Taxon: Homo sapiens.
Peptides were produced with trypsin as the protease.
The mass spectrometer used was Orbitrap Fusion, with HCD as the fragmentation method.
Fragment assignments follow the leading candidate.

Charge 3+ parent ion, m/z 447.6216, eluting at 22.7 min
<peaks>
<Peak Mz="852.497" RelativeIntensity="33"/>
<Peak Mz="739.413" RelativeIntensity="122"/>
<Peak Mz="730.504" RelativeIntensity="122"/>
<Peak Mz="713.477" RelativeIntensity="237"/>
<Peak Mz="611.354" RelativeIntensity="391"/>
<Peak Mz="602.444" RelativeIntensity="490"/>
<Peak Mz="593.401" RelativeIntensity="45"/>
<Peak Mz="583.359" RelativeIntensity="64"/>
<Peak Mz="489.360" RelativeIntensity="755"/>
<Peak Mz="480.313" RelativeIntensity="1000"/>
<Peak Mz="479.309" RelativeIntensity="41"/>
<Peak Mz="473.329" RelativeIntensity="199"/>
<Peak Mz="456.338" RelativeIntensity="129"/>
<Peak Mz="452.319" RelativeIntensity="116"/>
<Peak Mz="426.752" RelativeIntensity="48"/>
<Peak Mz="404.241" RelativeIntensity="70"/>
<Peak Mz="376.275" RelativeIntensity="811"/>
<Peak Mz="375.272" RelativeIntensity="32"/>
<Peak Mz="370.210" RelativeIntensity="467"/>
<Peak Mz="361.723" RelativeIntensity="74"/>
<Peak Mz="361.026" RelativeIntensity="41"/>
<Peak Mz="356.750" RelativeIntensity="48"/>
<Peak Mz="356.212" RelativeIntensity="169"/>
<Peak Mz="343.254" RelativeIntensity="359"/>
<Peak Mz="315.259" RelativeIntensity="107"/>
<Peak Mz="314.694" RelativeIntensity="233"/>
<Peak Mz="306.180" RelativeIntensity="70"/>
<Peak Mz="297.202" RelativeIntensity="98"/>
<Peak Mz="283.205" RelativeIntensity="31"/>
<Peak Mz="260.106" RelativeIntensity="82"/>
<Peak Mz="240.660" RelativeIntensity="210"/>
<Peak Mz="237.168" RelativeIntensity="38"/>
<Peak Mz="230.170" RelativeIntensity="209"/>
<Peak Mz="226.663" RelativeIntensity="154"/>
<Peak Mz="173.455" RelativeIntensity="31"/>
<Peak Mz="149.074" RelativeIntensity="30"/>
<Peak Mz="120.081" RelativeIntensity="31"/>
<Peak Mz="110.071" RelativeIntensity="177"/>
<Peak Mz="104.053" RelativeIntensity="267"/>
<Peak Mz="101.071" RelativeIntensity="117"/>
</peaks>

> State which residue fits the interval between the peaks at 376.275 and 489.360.
Between the peaks lies a gap of 113.085, matching leucine or isoleucine (L/I), for which the residue mass is 113.084.

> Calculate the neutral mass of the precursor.
1339.843 Da. Working: subtract the proton mass 1.00728 from the m/z, then multiply by 3.

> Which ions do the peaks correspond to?
101.07  imm Q
104.05  imm M
110.07  imm H
230.17  tag ion
240.66  b2 2+
260.11  int. MQ
306.18  b3 2+
315.26  a1
343.25  b1
370.21  b4 2+
376.28  y1
426.75  b5 2+
452.32  a2
480.31  b2
489.36  y2
583.36  a3
602.44  y3
611.35  b3
713.48  y4-NH3
730.50  y4
739.41  b4
852.50  b5

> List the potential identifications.
  [TMT6plex]-IHMQLIK[TMT6plex]: near certain, 99%

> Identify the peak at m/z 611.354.
Peak at m/z 611.354, assigned b3: the first 3 residues (IHM), charge 1+.

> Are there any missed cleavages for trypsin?
The peptide contains none.

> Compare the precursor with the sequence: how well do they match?
Using the theoretical m/z of 447.6211, one obtains an error of +1.1 ppm.